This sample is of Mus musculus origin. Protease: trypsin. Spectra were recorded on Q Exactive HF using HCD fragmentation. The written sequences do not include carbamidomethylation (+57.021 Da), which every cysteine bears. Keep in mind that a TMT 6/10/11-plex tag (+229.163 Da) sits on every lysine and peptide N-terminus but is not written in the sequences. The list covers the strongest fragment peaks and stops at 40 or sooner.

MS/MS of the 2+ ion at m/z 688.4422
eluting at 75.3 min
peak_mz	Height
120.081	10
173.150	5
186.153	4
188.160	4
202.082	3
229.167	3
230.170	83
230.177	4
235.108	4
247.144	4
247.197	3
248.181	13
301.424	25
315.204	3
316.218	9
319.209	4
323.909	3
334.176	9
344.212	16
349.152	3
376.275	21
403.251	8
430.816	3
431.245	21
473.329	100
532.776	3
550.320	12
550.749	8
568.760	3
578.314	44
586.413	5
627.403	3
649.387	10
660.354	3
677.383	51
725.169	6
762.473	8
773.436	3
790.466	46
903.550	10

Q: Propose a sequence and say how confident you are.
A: NSFVLIPK [confident, 99%]

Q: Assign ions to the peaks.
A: {"120.08": "immonium F", "230.17": "tag ion", "235.11": "internal-SF", "247.14": "internal-FV", "316.22": "a(1)", "334.18": "internal-SFV", "344.21": "b(1)", "376.28": "y(1)", "403.25": "a(2)", "431.25": "b(2)", "473.33": "y(2)", "550.32": "a(3)", "578.31": "b(3)", "586.41": "y(3)", "649.39": "a(4)", "660.35": "b(4)-NH3", "677.38": "b(4)", "762.47": "a(5)", "773.44": "b(5)-NH3", "790.47": "b(5)", "903.55": "b(6)"}